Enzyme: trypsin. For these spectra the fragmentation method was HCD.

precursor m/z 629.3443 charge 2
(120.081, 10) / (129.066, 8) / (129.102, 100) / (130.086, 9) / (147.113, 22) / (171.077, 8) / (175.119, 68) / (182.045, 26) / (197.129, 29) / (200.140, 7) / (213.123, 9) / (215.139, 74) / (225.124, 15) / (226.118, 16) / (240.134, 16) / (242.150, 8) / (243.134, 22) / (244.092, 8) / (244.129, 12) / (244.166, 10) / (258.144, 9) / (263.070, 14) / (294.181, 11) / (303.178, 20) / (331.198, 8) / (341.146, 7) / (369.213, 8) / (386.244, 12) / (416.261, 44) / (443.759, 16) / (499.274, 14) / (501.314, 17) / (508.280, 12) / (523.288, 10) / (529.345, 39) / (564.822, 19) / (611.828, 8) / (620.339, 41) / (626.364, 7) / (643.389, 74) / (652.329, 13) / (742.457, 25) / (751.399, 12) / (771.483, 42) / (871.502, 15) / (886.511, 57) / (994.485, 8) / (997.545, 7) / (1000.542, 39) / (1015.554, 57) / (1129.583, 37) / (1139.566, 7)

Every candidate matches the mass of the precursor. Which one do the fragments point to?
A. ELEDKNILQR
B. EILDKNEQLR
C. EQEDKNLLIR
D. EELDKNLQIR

The answer is A, ELEDKNILQR. b and y ions matched: 13 for A, 6 for B, 2 for C and 9 for D.

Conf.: 99%
Ion assignments: y1 (175.12); y2 (303.18); y3 (416.26); y4 (529.35); y5 (643.39); y6 (771.48); y6(2+) (386.24); y7 (886.51); y7(2+) (443.76); y8 (1015.55); y8(2+) (508.28); y9(2+) (564.82); b2 (243.13); y5-NH3 (626.36); y8-H2O (997.55); y8-H2O(2+) (499.27); b2-H2O (225.12); a2 (215.14); precursor-H2O(2+) (620.34); int LQ (242.15); int DK (244.13)